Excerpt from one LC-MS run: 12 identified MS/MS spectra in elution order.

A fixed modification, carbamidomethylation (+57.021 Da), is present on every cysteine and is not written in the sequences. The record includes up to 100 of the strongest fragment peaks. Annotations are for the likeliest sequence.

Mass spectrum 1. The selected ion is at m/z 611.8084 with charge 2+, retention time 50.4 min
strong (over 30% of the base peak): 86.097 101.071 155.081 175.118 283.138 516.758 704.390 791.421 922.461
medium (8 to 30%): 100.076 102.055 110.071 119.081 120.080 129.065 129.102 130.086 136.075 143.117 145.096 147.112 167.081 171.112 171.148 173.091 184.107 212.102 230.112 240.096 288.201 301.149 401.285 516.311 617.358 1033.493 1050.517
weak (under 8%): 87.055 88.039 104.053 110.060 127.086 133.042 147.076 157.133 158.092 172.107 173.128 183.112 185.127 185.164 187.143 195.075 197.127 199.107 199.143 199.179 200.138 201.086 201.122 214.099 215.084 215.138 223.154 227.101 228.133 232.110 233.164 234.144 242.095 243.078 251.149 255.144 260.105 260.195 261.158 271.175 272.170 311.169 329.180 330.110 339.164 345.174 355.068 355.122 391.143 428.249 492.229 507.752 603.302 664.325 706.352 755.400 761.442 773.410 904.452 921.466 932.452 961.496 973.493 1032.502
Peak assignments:
mz,ion
86.097,imm(L/I)
88.039,imm(D)
101.071,imm(Q)
104.053,imm(M)
145.096,a2
155.081,b2-H2O
158.092,y1-NH3
173.091,b2
175.118,y1
212.102,internal TQ-H2O
230.112,internal TQ
232.110,internal QM-CO
260.105,internal QM
271.175,y2-NH3
283.138,b3-H2O
288.201,y2
301.149,b3
391.143,internal SSTD
401.285,y3
516.311,y4
516.758,y9-H2O++
617.358,y5
704.390,y6
773.410,y7-H2O
791.421,y7
904.452,y8-H2O
922.461,y8
1032.502,y9-H2O
1033.493,y9-NH3
1050.517,y9
What it could be: {"ATQMSSTDILR": "99%"}
Chemical formula: C49H87N15O19S
Precursor mass error: -0.1 ppm
Share of listed intensity explained: 62%
Cleavages seen: 9 of 10
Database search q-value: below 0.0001
Order taken from the database: A1-T2

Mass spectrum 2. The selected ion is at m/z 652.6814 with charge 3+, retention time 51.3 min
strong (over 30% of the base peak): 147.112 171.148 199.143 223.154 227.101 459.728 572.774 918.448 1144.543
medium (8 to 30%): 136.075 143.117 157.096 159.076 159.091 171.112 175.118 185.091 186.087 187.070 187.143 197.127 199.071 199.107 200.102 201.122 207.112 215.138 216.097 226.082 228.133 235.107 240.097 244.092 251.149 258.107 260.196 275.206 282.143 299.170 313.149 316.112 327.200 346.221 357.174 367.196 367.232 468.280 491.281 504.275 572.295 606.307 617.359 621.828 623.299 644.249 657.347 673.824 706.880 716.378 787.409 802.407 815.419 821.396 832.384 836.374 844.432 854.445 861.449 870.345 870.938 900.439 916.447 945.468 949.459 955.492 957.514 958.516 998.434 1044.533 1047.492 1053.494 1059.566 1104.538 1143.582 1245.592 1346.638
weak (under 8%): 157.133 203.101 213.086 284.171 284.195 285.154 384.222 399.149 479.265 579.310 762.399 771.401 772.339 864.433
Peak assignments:
mz,ion
147.112,y1
171.148,a2
199.143,b2
275.206,y2
284.195,internal GLL
285.154,internal VQG
299.170,internal QGL
313.149,internal PSQ
327.200,b3
367.196,b4-NH3
384.222,b4
459.728,y8++
491.281,y4
572.774,y10++
606.307,y5
623.299,y11++
644.249,internal PSQDTD
673.824,y12++
815.419,y15++
821.396,y7
870.938,y16-NH3++
900.439,y8-H2O
918.448,y8
1047.492,y9
1144.543,y10
1245.592,y11
1346.638,y12
What it could be: {"VVQGLLTTPEPSQDTDKK": "99%"}
Chemical formula: C84H142N22O31
Precursor mass error: +0.6 ppm
Share of listed intensity explained: 41%
Cleavages seen: 13 of 17
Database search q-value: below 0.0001
Order taken from the database: S12-Q13, T15-D16

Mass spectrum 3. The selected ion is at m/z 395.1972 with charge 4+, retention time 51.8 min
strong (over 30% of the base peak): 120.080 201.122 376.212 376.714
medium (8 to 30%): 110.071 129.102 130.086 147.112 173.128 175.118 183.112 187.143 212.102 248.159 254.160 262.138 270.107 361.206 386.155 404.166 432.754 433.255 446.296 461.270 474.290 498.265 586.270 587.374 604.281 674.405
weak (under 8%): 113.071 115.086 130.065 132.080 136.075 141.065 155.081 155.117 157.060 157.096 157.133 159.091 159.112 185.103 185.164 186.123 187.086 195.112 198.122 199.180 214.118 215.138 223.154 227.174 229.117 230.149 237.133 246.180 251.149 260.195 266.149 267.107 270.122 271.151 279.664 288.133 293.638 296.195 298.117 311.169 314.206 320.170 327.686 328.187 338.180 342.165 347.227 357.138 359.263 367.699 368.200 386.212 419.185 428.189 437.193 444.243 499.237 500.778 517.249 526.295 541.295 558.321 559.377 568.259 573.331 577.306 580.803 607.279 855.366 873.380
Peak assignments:
mz,ion
110.071,imm(H)
120.080,imm(F)
129.102,y1-H2O
130.086,y1-NH3
147.112,y1
230.149,y2-H2O
248.159,y2
267.107,b2
270.107,internal PGD
271.151,y5-NH3++
279.664,y5++
293.638,b5-H2O++
311.169,internal PNV
320.170,internal HIS-H2O
338.180,internal HIS
342.165,b6-H2O++
347.227,y3
357.138,internal SPGD
386.155,b3-H2O
404.166,b3
428.189,b8-H2O++
437.193,b8++
444.243,y4-NH3
461.270,y4
499.237,b4-H2O
517.249,b4
541.295,y5-NH3
558.321,y5
586.270,b5-H2O
604.281,b5
855.366,b8-H2O
873.380,b8
What it could be: {"EHHISPGDFPNVTK": "99%"}
Chemical formula: C70H104N20O22
Precursor mass error: -2.3 ppm
Share of listed intensity explained: 39%
Cleavages seen: 10 of 13
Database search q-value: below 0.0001
Order taken from the database: E1-H2, P6-D8

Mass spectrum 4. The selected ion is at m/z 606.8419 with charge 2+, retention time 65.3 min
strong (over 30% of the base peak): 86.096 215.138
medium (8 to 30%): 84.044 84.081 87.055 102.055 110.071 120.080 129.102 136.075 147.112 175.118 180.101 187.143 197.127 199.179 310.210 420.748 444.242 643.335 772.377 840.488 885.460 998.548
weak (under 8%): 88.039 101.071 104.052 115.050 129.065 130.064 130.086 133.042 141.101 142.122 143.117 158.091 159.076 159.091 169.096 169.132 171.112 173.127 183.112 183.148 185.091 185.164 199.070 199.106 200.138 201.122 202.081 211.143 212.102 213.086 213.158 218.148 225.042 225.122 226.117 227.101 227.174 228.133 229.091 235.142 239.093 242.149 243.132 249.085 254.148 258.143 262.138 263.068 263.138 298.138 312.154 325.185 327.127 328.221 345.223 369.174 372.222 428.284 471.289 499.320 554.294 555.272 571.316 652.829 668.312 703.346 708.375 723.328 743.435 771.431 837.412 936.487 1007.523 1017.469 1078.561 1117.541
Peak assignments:
mz,ion
84.044,imm(E-H2O)
84.081,imm(K-NH3)
86.096,imm(L/I)
101.071,imm(Q)
102.055,imm(E)
129.102,y1-H2O
130.086,y1-NH3
147.112,y1
187.143,a2
197.127,b2-H2O
199.106,internal PE-CO
199.179,internal LL-CO
200.138,y2-H2O
201.122,y2-NH3
215.138,b2
218.148,y2
225.122,internal LE-H2O
226.117,internal QP
227.101,internal PE
227.174,internal LL
243.132,internal LE
298.138,internal PEA
310.210,b3-H2O
328.221,b3
444.242,y4
554.294,y5-H2O
555.272,y5-NH3
643.335,y6
772.377,y7
885.460,y8
998.548,y9
What it could be: {"LTLLEAQPEAK": "90%"}
Chemical formula: C54H93N13O18
Precursor mass error: -5.7 ppm
Share of listed intensity explained: 59%
Cleavages seen: 7 of 10
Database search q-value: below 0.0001
Order taken from the database: L1-T2, A6-Q7, P8-E9

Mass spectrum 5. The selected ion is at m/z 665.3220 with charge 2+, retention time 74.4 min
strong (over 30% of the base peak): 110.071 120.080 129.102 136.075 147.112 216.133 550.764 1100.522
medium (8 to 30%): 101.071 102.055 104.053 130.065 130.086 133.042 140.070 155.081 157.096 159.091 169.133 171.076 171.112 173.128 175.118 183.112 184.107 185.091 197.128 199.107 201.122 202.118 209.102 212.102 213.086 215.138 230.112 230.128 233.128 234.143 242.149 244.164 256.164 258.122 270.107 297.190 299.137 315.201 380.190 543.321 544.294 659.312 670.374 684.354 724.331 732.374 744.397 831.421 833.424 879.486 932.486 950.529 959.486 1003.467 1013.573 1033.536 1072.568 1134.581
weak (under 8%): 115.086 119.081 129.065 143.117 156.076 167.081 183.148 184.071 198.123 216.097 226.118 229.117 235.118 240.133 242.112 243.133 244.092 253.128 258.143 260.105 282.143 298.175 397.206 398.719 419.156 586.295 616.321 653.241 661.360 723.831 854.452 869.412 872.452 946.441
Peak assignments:
mz,ion
101.071,a1
120.080,imm(F)
129.102,y1-H2O
130.086,y1-NH3
136.075,imm(Y)
147.112,y1
202.118,a2
212.102,b2-H2O
213.086,b2-NH3
216.133,y2-H2O
230.112,b2
234.143,y2
270.107,internal PGD
397.206,y3
550.764,y10++
684.354,y6
831.421,y7
946.441,y8
1003.467,y9
1100.522,y10
What it could be: {"QTPGDFSSLYSK": "99%"}
Chemical formula: C59H88N14O21
Precursor mass error: +3.5 ppm
Share of listed intensity explained: 38%
Cleavages seen: 8 of 11
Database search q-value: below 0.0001
Order taken from the database: Q1-T2, S7-L9
Likely also present: VPTTVTNAVSWR (2+, m/z 665.86): y1 175.118, b2 197.128, b3 298.175, y6 732.374, y7 833.424, y8 932.486, y9 1033.536, y10 1134.581

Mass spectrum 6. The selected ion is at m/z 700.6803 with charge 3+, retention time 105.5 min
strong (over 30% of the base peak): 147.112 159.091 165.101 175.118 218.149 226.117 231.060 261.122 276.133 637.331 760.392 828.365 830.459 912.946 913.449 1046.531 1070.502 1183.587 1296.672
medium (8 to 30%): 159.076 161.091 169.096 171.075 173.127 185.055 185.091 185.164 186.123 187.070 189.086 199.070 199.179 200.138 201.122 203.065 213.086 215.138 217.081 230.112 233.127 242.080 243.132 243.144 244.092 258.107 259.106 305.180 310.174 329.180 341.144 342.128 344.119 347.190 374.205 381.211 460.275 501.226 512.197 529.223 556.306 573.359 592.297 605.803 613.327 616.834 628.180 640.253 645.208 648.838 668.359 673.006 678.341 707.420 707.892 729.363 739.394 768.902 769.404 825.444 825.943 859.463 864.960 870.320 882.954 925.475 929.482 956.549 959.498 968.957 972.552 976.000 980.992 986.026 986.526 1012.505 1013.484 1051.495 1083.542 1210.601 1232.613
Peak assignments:
mz,ion
175.118,y1
243.144,internal GGK
259.106,b2-NH3
276.133,b2
592.297,y10++
648.838,y11++
828.365,y6
912.946,y16++
913.449,y16++ 13C
1012.505,b9-H2O
1013.484,y8
1070.502,y9
1183.587,y10
1296.672,y11
What it could be: {"FQGEENVIIGGKPYMFDR": "90%"}
Chemical formula: C95H142N24O28S
Precursor mass error: +2.1 ppm
Share of listed intensity explained: 25%
Cleavages seen: 7 of 17
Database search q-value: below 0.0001
Order taken from the database: F1-Q2, G3-V7, G11-K12, P13-D17
Likely also present: DDANNDPQWSEEQLLEAK (3+, m/z 701.31): y1 147.112, y2 218.149, b2 231.060, y3 347.190, y4 460.275, y5 573.359, b6 645.208, y7 830.459, b8 870.320, y8 959.498, y9 1046.531, y10 1232.613

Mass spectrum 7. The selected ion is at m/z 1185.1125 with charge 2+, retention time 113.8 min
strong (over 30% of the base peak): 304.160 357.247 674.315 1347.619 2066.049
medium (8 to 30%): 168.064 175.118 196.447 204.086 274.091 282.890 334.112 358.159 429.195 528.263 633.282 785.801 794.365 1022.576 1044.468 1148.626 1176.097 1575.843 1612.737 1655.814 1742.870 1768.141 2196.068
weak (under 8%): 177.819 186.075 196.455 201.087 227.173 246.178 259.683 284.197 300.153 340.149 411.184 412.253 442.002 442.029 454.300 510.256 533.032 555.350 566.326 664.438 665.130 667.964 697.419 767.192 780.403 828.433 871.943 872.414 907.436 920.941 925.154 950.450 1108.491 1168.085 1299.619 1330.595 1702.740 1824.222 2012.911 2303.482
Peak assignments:
mz,ion
175.118,y1
227.173,b2
284.197,b3
300.153,internal LDA
304.160,y2
454.300,b5
674.315,y11++
697.419,b8
794.365,y6
872.414,y15++
1022.576,b11
1176.097,prec-H2O++
1330.595,y11-NH3
1347.619,y11
1575.843,b16
2066.049,b20
What it could be: {"LLGVAATAPLDAPNRDEVFDER": "90%"}
Chemical formula: C103H165N29O35
Precursor mass error: +3.4 ppm
Share of listed intensity explained: 44%
Cleavages seen: 9 of 21
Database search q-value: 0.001
Order taken from the database: V4-A5, A6-T7, P9-D11, A12-D16, E17-D20

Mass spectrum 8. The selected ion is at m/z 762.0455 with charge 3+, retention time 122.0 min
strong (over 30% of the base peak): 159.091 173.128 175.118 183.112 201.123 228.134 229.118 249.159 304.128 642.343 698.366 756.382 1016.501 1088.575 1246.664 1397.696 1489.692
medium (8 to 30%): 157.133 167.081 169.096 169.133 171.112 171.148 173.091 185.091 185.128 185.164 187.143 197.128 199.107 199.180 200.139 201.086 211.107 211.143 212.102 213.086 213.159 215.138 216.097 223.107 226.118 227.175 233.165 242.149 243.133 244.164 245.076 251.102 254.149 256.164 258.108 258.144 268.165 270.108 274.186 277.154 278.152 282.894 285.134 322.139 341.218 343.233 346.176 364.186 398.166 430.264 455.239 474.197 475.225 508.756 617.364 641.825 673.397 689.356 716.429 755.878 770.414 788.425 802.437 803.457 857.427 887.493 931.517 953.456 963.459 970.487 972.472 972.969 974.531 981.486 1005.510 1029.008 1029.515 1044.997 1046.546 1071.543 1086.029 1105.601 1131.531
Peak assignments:
mz,ion
200.139,a2
211.107,b2-NH3
228.134,b2
341.218,b3
343.233,y3
430.264,y4
455.239,internal AVFH
474.197,internal PNFD
508.756,y9++
642.343,y6
963.459,y17-H2O++
972.472,y17++
972.969,y17++ 13C
1016.501,y9
1029.008,y18++
1029.515,y18++ 13C
1086.029,y19++
1131.531,y10
1489.692,y13
What it could be: {"INIAVFHPNFDPNYPDSPVK": "90%"}
Chemical formula: C107H154N26O30
Precursor mass error: -7.8 ppm
Share of listed intensity explained: 23%
Cleavages seen: 9 of 19
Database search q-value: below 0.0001
Order taken from the database: A4-H7, P8-F10, P12-Y14, P15-D16, P18-K20

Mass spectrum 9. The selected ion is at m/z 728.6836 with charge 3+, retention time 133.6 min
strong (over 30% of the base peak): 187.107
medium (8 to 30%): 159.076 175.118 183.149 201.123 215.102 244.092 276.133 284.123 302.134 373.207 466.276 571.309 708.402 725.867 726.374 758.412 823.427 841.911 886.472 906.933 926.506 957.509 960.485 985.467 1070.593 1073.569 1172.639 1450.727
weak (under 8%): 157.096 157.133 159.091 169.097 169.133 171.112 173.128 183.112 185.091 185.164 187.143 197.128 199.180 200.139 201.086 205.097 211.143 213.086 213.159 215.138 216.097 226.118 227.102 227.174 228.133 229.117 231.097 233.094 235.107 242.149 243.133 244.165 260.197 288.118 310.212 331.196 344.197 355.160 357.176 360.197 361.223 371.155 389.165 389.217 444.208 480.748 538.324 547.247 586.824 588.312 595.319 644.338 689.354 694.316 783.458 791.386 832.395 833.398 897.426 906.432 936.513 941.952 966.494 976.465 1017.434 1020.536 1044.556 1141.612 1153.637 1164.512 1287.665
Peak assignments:
mz,ion
159.076,internal SA
185.164,internal VL-CO
187.107,a2
201.086,internal AE
201.123,internal DI-CO
213.086,internal ET-H2O
213.159,internal VL
215.102,b2
215.138,internal IE-CO
229.117,internal DI
231.097,internal ET
233.094,internal TM
243.133,internal IE
284.123,b3-H2O
288.118,internal SAE
302.134,b3
355.160,b4-H2O
389.165,internal SAET
466.276,y3
480.748,y7++
586.824,y9++
595.319,y4
644.338,y10++
708.402,y5
725.867,y11++
726.374,y11++ 13C
791.386,y12++
823.427,y6
833.398,y13-NH3++
841.911,y13++
897.426,y14-H2O++
906.432,y14++
906.933,y14++ 13C
941.952,y15++
960.485,y7
976.465,y16-H2O++
985.467,y16++
1073.569,y8
1172.639,y9
1287.665,y10
1450.727,y11
What it could be: {"DVSAETMYDVLHDIEYRK": "99%"}
Chemical formula: C95H146N24O33S
Precursor mass error: +3.9 ppm
Share of listed intensity explained: 57%
Cleavages seen: 14 of 17
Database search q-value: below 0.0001
Order taken from the database: D1-V2, Y16-K18

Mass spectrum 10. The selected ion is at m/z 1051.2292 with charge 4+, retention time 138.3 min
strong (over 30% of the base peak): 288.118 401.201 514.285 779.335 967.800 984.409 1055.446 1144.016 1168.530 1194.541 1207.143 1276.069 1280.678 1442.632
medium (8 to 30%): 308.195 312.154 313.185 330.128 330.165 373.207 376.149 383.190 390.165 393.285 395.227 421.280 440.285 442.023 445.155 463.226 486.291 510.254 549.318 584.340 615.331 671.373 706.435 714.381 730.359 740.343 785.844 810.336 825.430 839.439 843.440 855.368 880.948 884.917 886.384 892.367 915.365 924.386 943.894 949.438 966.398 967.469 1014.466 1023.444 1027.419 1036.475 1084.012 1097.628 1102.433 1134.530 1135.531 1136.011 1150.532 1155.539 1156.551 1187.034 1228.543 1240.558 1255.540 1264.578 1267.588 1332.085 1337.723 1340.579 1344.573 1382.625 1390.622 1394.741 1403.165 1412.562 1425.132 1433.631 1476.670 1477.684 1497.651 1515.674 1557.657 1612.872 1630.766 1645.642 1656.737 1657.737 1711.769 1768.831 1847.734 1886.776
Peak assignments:
mz,ion
288.118,b3
312.154,internal ITD-H2O
330.165,internal ITD
373.207,a4
383.190,b4-H2O
390.165,internal PYE
401.201,b4
440.285,y4
486.291,a5
514.285,b5
584.340,y6
615.331,b6
730.359,b7
825.430,b8-H2O
843.440,b8
884.917,y16++
949.438,y17++
1036.475,y9
1135.531,y10
1144.016,y20++
1155.539,b12-H2O
1156.551,b12-H2O 13C
1194.541,y21++
1264.578,y11
1276.069,y22++
1332.085,y23-NH3++
1340.579,y23++
1425.132,y25-NH3++
1433.631,y25++
1477.684,y13
1768.831,y16
What it could be: {"TDALITDLGDGTYSVEYTPYEEGPHNVEVCYEGSPVPK": "99%"}
Chemical formula: C185H273N43O67S
Precursor mass error: -2.9 ppm
Share of listed intensity explained: 38%
Cleavages seen: 19 of 37
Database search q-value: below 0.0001
Order taken from the database: T1-A3, G9-Y13, S14-V15, P19-E21, G23-H25, N26-V27, C30-E32, G33-S34, P35-K38

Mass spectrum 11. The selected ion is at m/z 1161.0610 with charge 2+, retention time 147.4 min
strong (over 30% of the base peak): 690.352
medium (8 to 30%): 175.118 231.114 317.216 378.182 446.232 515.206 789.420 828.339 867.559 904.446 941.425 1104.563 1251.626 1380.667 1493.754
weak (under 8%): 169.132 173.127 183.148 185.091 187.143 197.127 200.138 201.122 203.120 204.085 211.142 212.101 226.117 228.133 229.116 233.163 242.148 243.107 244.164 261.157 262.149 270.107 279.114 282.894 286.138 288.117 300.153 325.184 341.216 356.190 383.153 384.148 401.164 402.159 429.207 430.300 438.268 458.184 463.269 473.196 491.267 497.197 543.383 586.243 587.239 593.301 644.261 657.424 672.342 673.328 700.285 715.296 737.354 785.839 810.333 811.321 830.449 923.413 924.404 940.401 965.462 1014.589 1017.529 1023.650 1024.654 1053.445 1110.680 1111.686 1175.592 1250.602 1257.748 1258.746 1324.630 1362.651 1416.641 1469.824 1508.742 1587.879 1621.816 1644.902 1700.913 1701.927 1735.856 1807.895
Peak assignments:
mz,ion
169.132,internal VP-CO
173.127,internal SL-CO
175.118,y1
185.091,b2
197.127,internal VP
201.122,internal SL
229.116,internal LD
242.148,internal QL
243.107,internal NQ
262.149,y2
270.107,internal ATD-H2O
286.138,b3
288.117,internal ATD
356.190,internal NQL
383.153,b4-H2O
401.164,b4
429.207,y4-NH3
446.232,y4
458.184,b5
497.197,b6-H2O
515.206,b6
586.243,b7
593.301,y5
672.342,y6-H2O
673.328,y6-NH3
690.352,y6
700.285,b8
789.420,y7
810.333,b9-H2O
811.321,b9-NH3
828.339,b9
904.446,y8
923.413,b10-H2O
924.404,b10-NH3
941.425,b10
1017.529,y9
1053.445,b11-NH3
1104.563,y10
1251.626,y11
1362.651,y12-H2O
1380.667,y12
1493.754,y13
1621.816,y14
1735.856,y15
What it could be: {"(ac)-AATDGGANQLEFSLDVPFPSSR": "99%"}
Chemical formula: C101H153N27O36
Precursor mass error: +4.4 ppm
Share of listed intensity explained: 65%
Cleavages seen: 19 of 21
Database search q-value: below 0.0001
Order taken from the database: A1-A2, P19-S20
Likely also present: VMFLQGGGSGQFSGVPLNLIGLK (2+, m/z 1160.14): b2 231.114, y3 317.216, b3 378.182, y4 430.300, b4 491.267, y5 543.383, y6 657.424, y8 867.559, y10 1023.650, y11 1110.680, y12 1257.748, y18 1700.913

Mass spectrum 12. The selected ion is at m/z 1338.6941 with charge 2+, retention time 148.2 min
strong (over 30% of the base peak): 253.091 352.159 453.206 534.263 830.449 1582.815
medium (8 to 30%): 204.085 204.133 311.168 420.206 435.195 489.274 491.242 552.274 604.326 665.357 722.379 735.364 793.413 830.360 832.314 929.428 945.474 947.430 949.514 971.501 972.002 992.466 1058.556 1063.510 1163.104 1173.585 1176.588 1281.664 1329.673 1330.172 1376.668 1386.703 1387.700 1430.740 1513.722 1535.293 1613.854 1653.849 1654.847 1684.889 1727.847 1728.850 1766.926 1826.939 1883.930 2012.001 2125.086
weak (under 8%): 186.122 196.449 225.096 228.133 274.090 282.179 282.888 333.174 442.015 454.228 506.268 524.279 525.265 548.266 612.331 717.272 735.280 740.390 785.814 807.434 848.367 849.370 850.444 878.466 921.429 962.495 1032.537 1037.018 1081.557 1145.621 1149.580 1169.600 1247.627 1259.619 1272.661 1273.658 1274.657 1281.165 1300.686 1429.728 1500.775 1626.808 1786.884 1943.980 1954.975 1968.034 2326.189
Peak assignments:
mz,ion
186.122,y2-H2O
204.133,y2
225.096,a2
228.133,internal AGV
253.091,b2
333.174,y3
352.159,b3
420.206,y4
435.195,b4-H2O
453.206,b4
491.242,y5
524.279,a5
534.263,b5-H2O
552.274,b5
604.326,y6
665.357,b6
722.379,b7
735.364,y7
793.413,b8
807.434,b16++
850.444,b9
878.466,b18++
921.429,y9
949.514,b10
962.495,b20-H2O++
971.501,b20++
972.002,b20++ 13C
992.466,y10
1032.537,b11-H2O
1037.018,b21++
1063.510,y11
1145.621,b12-H2O
1163.104,y24++
1176.588,y12
1247.627,y13
1272.661,y26-NH3++
1281.165,y26++
1281.664,y26++ 13C
1300.686,b13
1329.673,prec-H2O++
1330.172,prec-NH3++
1376.668,y14
1429.728,b14
1430.740,b14 13C
1500.775,b15
1513.722,y15
1613.854,b16
1626.808,y16
1684.889,b17
1727.847,y17
1728.850,y17 13C
1826.939,y18
1883.930,y19
1954.975,y20
2012.001,y21
2125.086,y22
2326.189,b24-H2O
What it could be: {"DHVTVIGAGVTLHEALAAADMLASEGK": "90%"}
Chemical formula: C115H190N32O39S
Precursor mass error: +5.5 ppm
Share of listed intensity explained: 58%
Cleavages seen: 24 of 26
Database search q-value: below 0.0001
Order taken from the database: A19-D20, G26-K27

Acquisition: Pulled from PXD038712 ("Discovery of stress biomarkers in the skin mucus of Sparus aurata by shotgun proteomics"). The sample under study is from Sparus aurata. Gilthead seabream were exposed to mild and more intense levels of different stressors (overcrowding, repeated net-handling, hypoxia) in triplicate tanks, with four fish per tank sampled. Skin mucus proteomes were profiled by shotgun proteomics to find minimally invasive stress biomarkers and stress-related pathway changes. The proteins were cleaved with trypsin. These spectra were measured on Q Exactive.